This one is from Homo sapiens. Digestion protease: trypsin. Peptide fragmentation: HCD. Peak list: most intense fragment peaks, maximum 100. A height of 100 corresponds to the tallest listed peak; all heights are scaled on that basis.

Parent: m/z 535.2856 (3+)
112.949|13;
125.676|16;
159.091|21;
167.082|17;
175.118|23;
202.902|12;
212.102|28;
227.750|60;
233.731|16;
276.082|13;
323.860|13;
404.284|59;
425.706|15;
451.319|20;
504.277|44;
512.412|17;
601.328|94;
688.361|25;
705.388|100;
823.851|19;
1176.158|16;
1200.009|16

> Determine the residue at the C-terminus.
Arginine (R)

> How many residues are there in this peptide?
The peptide is 11 residues long.

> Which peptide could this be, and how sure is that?
[+304.2071]-VWDPNSPLTDR
Match confidence: very high
Lower-ranked matches: none found

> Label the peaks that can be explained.
m/z 159.09: imm. W
m/z 175.12: y1
m/z 212.10: internal-PN
m/z 404.28: b1
m/z 504.28: y4
m/z 601.33: y5
m/z 688.36: y6
m/z 705.39: b3

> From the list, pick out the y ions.
y1, y4, y5 and y6.

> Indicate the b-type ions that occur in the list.
b1 and b3.